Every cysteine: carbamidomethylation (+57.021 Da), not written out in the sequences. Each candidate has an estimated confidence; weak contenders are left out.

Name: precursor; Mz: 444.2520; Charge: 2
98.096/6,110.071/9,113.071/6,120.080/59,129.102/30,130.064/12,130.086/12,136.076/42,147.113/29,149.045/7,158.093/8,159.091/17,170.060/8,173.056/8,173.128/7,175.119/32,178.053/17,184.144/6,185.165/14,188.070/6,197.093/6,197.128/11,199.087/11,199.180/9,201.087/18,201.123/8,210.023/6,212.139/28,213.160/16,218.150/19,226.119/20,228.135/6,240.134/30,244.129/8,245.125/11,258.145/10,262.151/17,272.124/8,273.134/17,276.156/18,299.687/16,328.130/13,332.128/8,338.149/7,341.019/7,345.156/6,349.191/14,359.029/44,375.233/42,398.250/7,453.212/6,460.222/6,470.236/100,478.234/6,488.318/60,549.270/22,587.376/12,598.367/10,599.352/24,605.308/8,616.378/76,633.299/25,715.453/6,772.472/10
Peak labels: 158.09: y1-NH3; 173.06: b2; 175.12: y1; 244.13: a3; 245.13: y2-NH3; 262.15: y2; 272.12: b3; 299.69: y5-H2O(2+); 375.23: y3; 488.32: y4; 598.37: y5-H2O; 599.35: y5-NH3; 616.38: y5; 715.45: y6; 772.47: y7
Proposed sequence: N(deam)GVQLLSR
Match confidence: confident
Calculated mass: 886.4872 Da | Precursor error: +2.5 ppm | Share of listed intensity explained: 29% | Bond coverage: 7 of 7 | Precursor neutral mass: 886.489 Da

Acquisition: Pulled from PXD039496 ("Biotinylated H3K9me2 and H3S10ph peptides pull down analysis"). In terms of species, the sample is from Mus musculus. The sample: strain: EGFP-SSC cell line; material: spermatogonial stem cell lysate; time: 48 h differentiation co-culture; extract: biotin-streptavidin peptide pull-down, on-bead digest. Protease: trypsin. Data were collected on Orbitrap Fusion Lumos. Processing: isotope clusters collapsed and converted to charge 1; other peaks left as measured.